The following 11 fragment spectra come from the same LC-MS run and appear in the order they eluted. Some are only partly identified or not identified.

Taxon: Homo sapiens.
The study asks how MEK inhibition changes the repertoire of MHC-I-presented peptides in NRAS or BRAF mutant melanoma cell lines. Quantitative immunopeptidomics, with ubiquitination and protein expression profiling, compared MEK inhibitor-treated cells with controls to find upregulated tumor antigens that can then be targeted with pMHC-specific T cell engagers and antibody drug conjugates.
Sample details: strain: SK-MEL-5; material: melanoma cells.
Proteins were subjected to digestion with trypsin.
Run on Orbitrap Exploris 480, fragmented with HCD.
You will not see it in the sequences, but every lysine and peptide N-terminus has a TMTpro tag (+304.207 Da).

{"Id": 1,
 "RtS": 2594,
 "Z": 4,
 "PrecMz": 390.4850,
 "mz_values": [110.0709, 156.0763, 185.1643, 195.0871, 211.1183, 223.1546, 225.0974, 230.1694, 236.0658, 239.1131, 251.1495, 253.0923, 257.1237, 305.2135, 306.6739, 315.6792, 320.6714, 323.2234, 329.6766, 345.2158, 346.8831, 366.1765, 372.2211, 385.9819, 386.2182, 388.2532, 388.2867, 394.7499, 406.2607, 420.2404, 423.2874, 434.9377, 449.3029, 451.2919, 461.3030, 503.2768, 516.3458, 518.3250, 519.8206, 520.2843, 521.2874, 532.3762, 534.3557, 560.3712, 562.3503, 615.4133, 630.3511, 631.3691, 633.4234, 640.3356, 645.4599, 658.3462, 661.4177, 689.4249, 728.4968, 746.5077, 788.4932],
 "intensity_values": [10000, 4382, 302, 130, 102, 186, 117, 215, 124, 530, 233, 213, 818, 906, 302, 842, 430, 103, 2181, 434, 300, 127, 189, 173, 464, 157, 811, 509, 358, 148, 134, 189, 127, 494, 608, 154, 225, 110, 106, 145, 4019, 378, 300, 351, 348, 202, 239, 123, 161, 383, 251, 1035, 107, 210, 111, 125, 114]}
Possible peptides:
#1 AAEIVLSALPDR (90%)
Calculated mass: 1557.9051 Da
Error: +3.7 ppm
Backbone bonds with an ion: 2 of 11
Source protein: Protein prune homolog 2 (PRUNE2, Q8WUY3)
Species: Homo sapiens
What each peak is: cleaved tag at 305.21; y_6-H2O(2+) at 320.67; y_6(2+) at 329.68; parent-H2O(4+) at 385.98; y_7(2+) at 386.22; y_6-H2O at 640.34; y_6 at 658.35

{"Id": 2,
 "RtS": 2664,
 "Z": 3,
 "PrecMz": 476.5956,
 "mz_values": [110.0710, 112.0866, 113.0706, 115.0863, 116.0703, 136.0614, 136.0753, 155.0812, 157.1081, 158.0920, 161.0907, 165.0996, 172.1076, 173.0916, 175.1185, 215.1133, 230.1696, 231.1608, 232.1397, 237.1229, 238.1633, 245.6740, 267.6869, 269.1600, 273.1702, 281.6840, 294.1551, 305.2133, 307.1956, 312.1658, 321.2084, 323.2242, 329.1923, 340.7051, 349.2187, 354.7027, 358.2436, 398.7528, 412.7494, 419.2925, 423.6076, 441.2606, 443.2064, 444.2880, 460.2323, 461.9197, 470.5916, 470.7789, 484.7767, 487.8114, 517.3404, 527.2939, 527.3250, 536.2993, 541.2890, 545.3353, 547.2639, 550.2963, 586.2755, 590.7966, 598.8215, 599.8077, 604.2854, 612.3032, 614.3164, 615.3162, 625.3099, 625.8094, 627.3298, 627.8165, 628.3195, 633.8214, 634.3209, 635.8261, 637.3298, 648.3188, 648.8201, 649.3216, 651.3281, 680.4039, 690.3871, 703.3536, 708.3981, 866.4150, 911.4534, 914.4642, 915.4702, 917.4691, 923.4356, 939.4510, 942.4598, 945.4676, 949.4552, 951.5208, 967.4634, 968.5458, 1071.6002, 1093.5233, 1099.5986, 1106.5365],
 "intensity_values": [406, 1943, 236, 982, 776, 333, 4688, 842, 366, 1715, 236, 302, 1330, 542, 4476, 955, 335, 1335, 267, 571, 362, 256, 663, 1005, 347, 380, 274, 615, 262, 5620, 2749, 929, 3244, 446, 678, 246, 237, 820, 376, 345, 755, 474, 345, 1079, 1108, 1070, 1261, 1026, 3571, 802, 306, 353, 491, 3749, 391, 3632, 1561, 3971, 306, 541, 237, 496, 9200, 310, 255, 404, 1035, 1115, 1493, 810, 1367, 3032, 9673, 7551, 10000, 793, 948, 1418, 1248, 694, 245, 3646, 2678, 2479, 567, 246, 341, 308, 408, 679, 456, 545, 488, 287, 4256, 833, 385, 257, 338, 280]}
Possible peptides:
#1 RTYVGSMPGR (99%)
Calculated mass: 1426.7676 Da
Error: -1.8 ppm
Backbone bonds with an ion: 9 of 9
Source protein: Lon protease homolog 2, peroxisomal (LONP2, Q86WA8)
Species: Homo sapiens
What each peak is: imm. R-NH3 at 112.09; imm. Y at 136.08; internal PG at 155.08; y_1-H2O at 157.11; y_1-NH3 at 158.09; y_3(2+) at 165.10; y_1 at 175.12; y_2-NH3 at 215.11; b_1(2+) at 231.16; y_2 at 232.14; b_2-NH3(2+) at 273.17; b_2(2+) at 281.68; cleaved tag at 305.21; y_3-NH3 at 312.17; y_3 at 329.19; b_3-NH3(2+) at 354.70; b_4(2+) at 412.75; b_5(2+) at 441.26; y_4-NH3 at 443.21; y_4 at 460.23; parent-H2O(3+) at 470.59; b_6(2+) at 484.78; b_7-H2O(2+) at 541.29; b_2-NH3 at 545.34; y_5 at 547.26; b_7(2+) at 550.30; y_6-H2O at 586.28; b_8(2+) at 598.82; y_6 at 604.29; b_9(2+) at 627.33; y_7 at 703.35; b_3-NH3 at 708.40; y_8 at 866.42; y_9-H2O at 949.46; b_6-NH3 at 951.52; y_9 at 967.46; b_6 at 968.55

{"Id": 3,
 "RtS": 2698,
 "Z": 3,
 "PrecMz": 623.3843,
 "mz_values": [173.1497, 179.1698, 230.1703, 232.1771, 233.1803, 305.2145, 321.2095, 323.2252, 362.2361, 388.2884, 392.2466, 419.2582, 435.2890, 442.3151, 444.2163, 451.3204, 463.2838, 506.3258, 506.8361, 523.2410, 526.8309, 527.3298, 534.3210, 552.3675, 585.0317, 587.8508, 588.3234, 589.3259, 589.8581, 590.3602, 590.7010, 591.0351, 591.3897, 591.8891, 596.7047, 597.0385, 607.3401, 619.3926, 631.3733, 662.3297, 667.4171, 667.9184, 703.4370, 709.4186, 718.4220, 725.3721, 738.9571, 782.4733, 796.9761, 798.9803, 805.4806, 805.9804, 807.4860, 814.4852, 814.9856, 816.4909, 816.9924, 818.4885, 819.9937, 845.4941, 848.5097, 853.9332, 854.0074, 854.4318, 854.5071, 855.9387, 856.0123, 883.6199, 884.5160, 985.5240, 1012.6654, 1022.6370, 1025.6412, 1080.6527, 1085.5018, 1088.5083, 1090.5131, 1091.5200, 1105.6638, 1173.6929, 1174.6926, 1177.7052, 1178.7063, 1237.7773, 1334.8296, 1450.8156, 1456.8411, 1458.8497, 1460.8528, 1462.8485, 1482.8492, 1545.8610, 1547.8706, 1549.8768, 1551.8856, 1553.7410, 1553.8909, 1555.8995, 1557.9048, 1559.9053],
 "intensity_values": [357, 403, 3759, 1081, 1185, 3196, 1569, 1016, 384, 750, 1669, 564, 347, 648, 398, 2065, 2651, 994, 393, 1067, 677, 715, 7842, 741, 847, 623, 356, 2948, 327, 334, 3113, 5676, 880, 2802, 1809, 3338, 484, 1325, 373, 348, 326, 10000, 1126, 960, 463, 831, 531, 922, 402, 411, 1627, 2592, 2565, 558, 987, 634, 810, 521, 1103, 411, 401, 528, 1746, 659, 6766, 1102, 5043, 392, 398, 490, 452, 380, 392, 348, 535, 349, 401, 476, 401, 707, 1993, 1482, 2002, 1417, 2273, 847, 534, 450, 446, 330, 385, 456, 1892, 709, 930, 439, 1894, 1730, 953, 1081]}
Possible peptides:
#1 SAAPPQEKK (99%)
Calculated mass: 1867.1349 Da
Error: -2.0 ppm
Backbone bonds with an ion: 7 of 8
Source protein: Calpastatin (CAST, P20810)
Species: Homo sapiens
What each peak is: cleaved tag at 305.21; b_1 at 392.25; a_2 at 435.29; y_2(2+) at 442.32; y_1 at 451.32; b_2 at 463.28; a_3 at 506.33; y_3(2+) at 506.84; b_3 at 534.32; y_5(2+) at 619.39; b_4 at 631.37; y_6(2+) at 667.92; y_7(2+) at 703.44; b_8(2+) at 709.42; y_8(2+) at 738.96; y_2 at 883.62; internal PPQEK at 884.52; b_7 at 985.52; y_3 at 1012.67; y_5 at 1237.78; y_6 at 1334.83

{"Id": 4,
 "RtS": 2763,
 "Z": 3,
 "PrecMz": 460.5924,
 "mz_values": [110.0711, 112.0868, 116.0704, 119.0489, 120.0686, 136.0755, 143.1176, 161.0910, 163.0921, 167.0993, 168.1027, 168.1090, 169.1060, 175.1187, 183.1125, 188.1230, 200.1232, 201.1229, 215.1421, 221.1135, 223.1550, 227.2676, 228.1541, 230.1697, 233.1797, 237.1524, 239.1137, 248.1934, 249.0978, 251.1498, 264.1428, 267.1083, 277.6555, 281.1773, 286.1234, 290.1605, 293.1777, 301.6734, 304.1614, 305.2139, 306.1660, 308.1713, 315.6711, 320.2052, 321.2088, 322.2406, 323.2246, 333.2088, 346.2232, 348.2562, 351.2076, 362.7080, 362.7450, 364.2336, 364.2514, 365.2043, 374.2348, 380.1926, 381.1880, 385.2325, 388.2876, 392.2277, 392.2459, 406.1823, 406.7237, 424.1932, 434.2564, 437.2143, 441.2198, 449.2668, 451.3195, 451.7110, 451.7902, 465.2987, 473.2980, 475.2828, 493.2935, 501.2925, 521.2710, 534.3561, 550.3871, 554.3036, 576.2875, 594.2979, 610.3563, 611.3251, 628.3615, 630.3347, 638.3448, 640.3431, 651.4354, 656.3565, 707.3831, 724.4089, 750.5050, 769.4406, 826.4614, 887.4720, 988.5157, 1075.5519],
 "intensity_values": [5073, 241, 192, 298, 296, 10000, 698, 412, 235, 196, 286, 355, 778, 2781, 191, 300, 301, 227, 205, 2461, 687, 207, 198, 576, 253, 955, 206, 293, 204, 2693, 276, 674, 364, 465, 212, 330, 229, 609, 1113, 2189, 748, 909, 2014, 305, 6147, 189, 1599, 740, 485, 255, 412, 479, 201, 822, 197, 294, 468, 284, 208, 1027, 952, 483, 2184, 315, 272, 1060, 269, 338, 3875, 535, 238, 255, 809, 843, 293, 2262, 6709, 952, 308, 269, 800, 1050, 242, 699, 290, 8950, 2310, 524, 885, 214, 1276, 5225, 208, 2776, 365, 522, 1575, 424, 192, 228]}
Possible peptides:
#1 STYLGIHER (99%)
Calculated mass: 1378.7530 Da
Error: +1.7 ppm
Backbone bonds with an ion: 8 of 8
Source protein: Zinc finger protein 670 (ZNF670, Q9BS34)
Species: Homo sapiens
What each peak is: imm. H at 110.07; imm. R-NH3 at 112.09; imm. Y at 136.08; y_1 at 175.12; y_3(2+) at 221.11; internal IH-CO at 223.16; internal HE-CO at 239.11; internal HE-H2O at 249.10; internal IH at 251.15; internal HE at 267.11; y_4(2+) at 277.66; y_2 at 304.16; cleaved tag at 305.21; y_5(2+) at 306.17; internal GIH at 308.17; y_6(2+) at 362.71; a_1 at 364.25; internal IHE at 380.19; b_1 at 392.25; y_3-NH3 at 424.19; internal GIHE at 437.21; y_3 at 441.22; a_2 at 465.30; b_2-H2O at 475.28; b_2 at 493.29; y_4 at 554.30; y_5-NH3 at 594.30; y_5 at 611.33; a_3 at 628.36; b_3-H2O at 638.34; b_3 at 656.36; y_6-NH3 at 707.38; y_6 at 724.41; b_4 at 769.44; b_5 at 826.46; y_7 at 887.47; y_8 at 988.52

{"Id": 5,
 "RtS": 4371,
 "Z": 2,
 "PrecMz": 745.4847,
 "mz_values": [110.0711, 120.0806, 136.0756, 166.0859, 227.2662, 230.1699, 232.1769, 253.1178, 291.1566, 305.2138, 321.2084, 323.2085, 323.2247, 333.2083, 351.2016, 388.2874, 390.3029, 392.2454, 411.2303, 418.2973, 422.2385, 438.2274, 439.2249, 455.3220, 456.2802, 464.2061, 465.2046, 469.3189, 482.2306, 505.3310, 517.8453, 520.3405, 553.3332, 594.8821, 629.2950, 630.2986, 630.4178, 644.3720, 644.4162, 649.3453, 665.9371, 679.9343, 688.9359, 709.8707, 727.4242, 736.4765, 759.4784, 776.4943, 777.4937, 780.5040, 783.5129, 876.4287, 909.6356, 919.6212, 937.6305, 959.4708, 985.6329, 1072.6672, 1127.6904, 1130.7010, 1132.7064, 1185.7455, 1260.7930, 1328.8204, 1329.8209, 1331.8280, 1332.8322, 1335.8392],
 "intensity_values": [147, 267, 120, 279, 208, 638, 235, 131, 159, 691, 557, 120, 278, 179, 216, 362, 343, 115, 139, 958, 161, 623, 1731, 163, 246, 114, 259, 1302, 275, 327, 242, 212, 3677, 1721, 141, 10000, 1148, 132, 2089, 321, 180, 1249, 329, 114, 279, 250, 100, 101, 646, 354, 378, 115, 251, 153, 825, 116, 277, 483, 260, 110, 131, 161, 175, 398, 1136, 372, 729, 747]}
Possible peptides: unassigned

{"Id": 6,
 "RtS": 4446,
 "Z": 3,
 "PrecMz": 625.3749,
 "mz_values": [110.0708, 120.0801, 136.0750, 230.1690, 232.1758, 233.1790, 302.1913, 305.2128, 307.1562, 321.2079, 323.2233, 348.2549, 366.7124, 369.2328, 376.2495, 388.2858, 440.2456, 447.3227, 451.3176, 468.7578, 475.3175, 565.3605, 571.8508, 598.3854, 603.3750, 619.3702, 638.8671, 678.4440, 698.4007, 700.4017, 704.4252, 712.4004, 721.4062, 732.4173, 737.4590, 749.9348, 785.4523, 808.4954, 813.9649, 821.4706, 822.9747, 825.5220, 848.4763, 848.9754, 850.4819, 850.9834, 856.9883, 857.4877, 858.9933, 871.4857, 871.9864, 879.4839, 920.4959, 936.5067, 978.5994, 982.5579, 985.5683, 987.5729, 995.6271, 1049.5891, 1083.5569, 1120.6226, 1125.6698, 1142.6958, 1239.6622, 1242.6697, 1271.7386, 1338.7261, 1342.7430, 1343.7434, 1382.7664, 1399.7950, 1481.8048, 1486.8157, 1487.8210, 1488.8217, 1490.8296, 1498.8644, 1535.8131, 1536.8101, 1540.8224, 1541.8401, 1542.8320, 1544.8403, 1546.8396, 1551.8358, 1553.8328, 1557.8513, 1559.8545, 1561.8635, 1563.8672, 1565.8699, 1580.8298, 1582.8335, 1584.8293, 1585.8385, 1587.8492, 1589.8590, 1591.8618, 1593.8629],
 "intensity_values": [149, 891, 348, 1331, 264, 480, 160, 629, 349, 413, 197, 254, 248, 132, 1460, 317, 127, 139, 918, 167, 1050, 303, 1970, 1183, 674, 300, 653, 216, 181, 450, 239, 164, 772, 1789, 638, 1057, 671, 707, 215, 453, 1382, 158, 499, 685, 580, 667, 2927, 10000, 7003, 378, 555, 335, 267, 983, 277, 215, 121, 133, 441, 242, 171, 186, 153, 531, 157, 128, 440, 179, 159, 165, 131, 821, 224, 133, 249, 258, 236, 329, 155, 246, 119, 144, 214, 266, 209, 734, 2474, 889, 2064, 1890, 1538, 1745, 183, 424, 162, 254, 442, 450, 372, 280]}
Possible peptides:
#1 AVQEFGLARFK (99%)
Calculated mass: 1873.1071 Da
Error: -2.3 ppm
Backbone bonds with an ion: 10 of 10
Source protein: PRELI domain-containing protein 1, mitochondrial (PRELID1, Q9Y255)
Species: Homo sapiens
What each peak is: imm. F at 120.08; cleaved tag at 305.21; a_1 at 348.25; y_3-NH3(2+) at 369.23; b_1 at 376.25; a_2 at 447.32; y_1 at 451.32; b_2 at 475.32; y_7(2+) at 571.85; y_2 at 598.39; b_3 at 603.38; parent-H2O(3+) at 619.37; b_9(2+) at 638.87; y_9(2+) at 700.40; a_4 at 704.43; b_10(2+) at 712.40; b_4 at 732.42; y_3-NH3 at 737.46; y_10(2+) at 749.93; y_4-NH3 at 808.50; y_4 at 825.52; b_5 at 879.48; b_6 at 936.51; y_6-NH3 at 978.60; y_6 at 995.63; b_7 at 1049.59; b_8 at 1120.62; y_7-NH3 at 1125.67; y_7 at 1142.70; y_8 at 1271.74; y_9-NH3 at 1382.77; y_9 at 1399.80; y_10 at 1498.86

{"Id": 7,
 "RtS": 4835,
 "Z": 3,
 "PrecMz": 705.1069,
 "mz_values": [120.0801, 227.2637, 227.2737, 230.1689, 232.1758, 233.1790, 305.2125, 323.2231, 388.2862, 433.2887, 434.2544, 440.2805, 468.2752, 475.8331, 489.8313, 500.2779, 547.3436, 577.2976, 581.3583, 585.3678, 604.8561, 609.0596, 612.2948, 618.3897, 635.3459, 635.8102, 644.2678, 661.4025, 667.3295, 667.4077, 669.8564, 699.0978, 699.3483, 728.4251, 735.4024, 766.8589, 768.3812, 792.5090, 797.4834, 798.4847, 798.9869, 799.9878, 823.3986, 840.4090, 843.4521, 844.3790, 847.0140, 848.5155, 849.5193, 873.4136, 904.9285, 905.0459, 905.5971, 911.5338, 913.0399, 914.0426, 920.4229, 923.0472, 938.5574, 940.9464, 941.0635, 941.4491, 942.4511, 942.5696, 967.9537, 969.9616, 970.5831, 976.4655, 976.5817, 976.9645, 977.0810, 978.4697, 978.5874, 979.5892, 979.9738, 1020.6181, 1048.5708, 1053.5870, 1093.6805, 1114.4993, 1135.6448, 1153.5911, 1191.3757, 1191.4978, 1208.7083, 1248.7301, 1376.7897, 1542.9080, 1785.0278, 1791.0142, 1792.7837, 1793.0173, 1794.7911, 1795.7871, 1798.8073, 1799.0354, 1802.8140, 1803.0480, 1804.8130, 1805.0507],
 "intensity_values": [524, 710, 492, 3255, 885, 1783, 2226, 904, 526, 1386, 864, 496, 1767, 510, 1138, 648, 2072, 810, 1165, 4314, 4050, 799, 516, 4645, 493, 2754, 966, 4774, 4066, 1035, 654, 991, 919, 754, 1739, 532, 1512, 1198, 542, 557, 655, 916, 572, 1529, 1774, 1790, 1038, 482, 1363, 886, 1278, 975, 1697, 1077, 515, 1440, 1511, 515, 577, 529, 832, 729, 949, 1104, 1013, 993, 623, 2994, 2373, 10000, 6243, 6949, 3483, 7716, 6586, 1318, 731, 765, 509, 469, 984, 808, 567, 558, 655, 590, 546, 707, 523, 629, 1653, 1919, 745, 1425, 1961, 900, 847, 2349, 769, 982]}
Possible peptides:
#1 KQEVDILDLK (90%)
Calculated mass: 2112.2976 Da
Error: +0.6 ppm
Backbone bonds with an ion: 5 of 9
Source protein: Kinesin-like protein KIF15 (KIF15, Q9NS87)
Species: Homo sapiens
What each peak is: cleaved tag at 305.21; b_2(2+) at 433.29; b_4(2+) at 547.34; b_5(2+) at 604.86; b_6(2+) at 661.40; parent-H2O(3+) at 699.10; y_4 at 792.51; y_5 at 905.60; y_6 at 1020.62; b_4 at 1093.68; b_5 at 1208.71; y_8 at 1248.73; y_9 at 1376.79

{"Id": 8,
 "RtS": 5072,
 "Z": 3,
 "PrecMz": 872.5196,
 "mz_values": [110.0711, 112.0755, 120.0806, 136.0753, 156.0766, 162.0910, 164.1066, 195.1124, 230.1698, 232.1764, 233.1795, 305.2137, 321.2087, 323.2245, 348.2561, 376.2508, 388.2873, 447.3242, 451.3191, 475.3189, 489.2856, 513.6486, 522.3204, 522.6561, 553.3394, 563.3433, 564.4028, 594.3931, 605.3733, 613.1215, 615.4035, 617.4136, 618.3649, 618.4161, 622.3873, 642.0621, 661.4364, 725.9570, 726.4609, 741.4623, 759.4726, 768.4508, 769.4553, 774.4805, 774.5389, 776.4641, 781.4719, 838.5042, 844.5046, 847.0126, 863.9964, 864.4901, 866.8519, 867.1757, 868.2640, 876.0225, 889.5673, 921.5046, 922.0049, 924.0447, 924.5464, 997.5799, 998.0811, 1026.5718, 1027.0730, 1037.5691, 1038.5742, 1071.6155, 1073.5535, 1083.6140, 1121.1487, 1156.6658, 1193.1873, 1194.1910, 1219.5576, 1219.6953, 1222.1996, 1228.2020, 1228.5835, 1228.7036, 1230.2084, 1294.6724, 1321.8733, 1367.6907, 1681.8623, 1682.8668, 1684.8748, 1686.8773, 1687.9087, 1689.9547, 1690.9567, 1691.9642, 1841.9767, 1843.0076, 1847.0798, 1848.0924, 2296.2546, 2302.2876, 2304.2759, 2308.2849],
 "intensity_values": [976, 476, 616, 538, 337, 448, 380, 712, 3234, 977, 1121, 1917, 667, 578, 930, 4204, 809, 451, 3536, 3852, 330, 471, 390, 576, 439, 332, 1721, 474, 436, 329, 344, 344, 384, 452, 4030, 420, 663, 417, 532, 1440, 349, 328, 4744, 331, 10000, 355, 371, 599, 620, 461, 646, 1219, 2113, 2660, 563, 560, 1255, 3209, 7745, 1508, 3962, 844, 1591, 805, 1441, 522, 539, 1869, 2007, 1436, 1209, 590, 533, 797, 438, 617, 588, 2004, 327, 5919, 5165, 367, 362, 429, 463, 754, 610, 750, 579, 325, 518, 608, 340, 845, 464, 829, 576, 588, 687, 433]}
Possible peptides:
#1 AVFFPGNQEKDPLLK (99%)
Calculated mass: 2614.5304 Da
Error: +2.5 ppm
Backbone bonds with an ion: 12 of 14
Source protein: Transmembrane glycoprotein NMB (GPNMB, Q14956)
Species: Homo sapiens
What each peak is: imm. F at 120.08; cleaved tag at 305.21; a_1 at 348.26; b_1 at 376.25; a_2 at 447.32; y_1 at 451.32; b_2 at 475.32; y_2 at 564.40; a_3 at 594.39; b_3 at 622.39; y_6(2+) at 661.44; y_7(2+) at 725.96; y_7(2+)+i at 726.46; a_4 at 741.46; b_4 at 769.46; y_4 at 774.54; y_8-NH3(2+) at 781.47; y_9(2+) at 847.01; b_10(2+) at 864.00; y_5 at 889.57; b_11(2+) at 921.50; y_11(2+) at 924.04; y_12(2+) at 997.58; y_12(2+)+i at 998.08; b_13(2+) at 1026.57; b_13(2+)+i at 1027.07; b_7 at 1037.57; b_7+i at 1038.57; b_9 at 1294.67; y_6 at 1321.87; y_11 at 1847.08; y_11+i at 1848.09

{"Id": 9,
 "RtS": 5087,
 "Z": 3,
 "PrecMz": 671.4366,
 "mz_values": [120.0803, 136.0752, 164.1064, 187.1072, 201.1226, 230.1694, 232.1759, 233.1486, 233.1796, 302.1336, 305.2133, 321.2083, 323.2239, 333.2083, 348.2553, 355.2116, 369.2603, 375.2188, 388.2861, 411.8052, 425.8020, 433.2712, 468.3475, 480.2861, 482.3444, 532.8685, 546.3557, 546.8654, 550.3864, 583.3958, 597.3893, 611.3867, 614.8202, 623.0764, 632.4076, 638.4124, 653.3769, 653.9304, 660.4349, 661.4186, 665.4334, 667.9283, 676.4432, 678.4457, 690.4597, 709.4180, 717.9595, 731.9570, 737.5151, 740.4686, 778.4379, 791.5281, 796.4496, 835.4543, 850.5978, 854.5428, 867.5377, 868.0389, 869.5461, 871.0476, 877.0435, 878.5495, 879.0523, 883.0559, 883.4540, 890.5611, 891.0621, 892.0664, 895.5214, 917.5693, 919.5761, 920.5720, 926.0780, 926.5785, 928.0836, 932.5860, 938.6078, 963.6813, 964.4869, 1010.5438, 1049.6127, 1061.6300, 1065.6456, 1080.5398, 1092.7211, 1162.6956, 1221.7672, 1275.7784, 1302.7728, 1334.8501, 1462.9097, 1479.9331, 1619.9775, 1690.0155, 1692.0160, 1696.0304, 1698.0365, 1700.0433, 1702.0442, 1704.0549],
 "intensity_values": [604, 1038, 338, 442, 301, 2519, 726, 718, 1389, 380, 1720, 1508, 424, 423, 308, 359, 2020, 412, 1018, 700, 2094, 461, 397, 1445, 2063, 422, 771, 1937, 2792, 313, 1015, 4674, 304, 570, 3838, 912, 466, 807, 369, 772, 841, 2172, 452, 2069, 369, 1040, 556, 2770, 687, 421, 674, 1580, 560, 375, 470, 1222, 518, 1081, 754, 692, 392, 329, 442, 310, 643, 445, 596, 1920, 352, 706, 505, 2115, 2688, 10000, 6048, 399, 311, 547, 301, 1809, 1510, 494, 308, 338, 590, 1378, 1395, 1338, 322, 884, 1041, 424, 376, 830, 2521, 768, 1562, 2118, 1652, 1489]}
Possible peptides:
#1 KLLEELLNK (99%)
Calculated mass: 2011.2863 Da
Error: +0.8 ppm
Backbone bonds with an ion: 6 of 8
Source protein: Exocyst complex component 2 (EXOC2, Q96KP1)
Species: Homo sapiens
What each peak is: cleaved tag at 305.21; b_1(2+) at 369.26; b_2(2+) at 425.80; b_3(2+) at 482.34; b_4(2+) at 546.87; b_5(2+) at 611.39; y_3-H2O at 660.43; y_3-NH3 at 661.42; parent-H2O(3+) at 665.43; b_6(2+) at 667.93; y_3 at 678.45; b_1 at 737.52; y_4 at 791.53; b_2 at 850.60; y_5 at 920.57; b_3 at 963.68; y_6 at 1049.61; b_4 at 1092.72; y_7 at 1162.70; b_5 at 1221.77; y_8 at 1275.78; b_6 at 1334.85

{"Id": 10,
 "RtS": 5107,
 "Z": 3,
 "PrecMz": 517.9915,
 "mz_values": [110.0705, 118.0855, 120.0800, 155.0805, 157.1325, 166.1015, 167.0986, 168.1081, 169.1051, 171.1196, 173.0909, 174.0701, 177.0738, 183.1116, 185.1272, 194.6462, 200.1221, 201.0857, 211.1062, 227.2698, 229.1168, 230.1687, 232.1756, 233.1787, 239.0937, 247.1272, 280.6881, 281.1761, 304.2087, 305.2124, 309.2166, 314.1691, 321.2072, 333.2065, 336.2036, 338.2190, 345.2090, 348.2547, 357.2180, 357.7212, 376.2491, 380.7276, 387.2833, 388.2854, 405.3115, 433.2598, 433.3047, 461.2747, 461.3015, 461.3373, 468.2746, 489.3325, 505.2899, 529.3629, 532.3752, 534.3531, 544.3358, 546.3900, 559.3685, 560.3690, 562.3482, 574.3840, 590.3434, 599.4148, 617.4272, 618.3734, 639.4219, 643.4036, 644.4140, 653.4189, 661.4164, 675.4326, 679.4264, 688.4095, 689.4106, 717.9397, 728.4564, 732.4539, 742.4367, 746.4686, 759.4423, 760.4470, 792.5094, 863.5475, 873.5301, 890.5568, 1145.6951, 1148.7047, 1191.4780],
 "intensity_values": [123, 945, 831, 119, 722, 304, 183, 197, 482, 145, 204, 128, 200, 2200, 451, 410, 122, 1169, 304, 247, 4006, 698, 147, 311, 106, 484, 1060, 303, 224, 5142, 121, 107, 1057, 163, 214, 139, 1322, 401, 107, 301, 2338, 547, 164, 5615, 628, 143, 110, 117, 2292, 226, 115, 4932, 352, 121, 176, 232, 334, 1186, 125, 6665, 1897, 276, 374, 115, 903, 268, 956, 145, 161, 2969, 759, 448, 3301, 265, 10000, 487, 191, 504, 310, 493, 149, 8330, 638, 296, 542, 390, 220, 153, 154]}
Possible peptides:
#1 ALEAALVEK (99%)
Calculated mass: 1550.9529 Da
Error: -0.1 ppm
Backbone bonds with an ion: 6 of 8
Source protein: Centromere protein F (CENPF, P49454)
Species: Homo sapiens
What each peak is: cleaved tag at 305.21; internal LEA at 314.17; a_1 at 348.25; b_1 at 376.25; y_1-H2O at 433.30; a_2 at 461.34; b_2 at 489.33; y_2-H2O at 562.35; b_3 at 618.37; y_3-H2O at 661.42; y_3 at 679.43; b_4 at 689.41; a_5 at 732.45; b_5-H2O at 742.44; b_5 at 760.45; y_4 at 792.51; y_5 at 863.55; b_6 at 873.53

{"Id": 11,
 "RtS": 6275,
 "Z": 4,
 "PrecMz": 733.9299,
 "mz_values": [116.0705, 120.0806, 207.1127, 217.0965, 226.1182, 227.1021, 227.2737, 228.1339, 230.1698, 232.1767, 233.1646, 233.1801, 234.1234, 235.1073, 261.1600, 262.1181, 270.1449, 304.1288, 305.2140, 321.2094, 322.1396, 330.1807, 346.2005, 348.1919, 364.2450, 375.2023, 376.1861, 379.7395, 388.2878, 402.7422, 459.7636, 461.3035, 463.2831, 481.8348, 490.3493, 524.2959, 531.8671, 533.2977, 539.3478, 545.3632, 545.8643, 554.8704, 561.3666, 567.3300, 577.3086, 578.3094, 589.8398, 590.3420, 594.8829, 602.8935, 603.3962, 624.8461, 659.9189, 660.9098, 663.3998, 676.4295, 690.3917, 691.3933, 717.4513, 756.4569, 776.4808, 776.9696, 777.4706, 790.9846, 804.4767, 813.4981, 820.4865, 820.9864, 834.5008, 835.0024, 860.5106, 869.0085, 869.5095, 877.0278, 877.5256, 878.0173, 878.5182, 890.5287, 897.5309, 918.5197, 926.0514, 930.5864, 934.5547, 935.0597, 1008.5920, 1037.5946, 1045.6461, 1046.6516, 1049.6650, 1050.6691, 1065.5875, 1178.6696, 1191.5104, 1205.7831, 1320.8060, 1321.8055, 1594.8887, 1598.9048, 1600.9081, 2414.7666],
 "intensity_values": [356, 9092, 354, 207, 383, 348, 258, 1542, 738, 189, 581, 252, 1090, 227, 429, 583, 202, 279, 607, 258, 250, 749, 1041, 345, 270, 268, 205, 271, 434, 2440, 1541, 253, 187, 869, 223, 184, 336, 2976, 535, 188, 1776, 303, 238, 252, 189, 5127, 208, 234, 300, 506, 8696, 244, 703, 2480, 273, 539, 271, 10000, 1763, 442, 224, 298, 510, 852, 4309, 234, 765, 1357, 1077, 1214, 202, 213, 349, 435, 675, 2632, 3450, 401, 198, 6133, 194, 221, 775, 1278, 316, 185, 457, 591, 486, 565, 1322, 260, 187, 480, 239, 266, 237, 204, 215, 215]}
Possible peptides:
#1 SELGLNFYQQVKLVNFIRR (85%)
Calculated mass: 2931.6944 Da
Error: -1.3 ppm
Backbone bonds with an ion: 5 of 18
Source protein: Zinc finger protein 277 (ZNF277, Q9NRM2)
Species: Homo sapiens
What each peak is: imm. F at 120.08; cleaved tag at 305.21; internal LNF at 375.20; y_6(2+) at 402.74; a_4 at 663.40; b_4 at 691.39; a_5 at 776.48; b_5 at 804.48; a_6 at 890.53; b_6 at 918.52; y_12-NH3(2+) at 926.05; y_12(2+) at 934.55; y_12(2+)+i at 935.06; a_7 at 1037.59; b_7 at 1065.59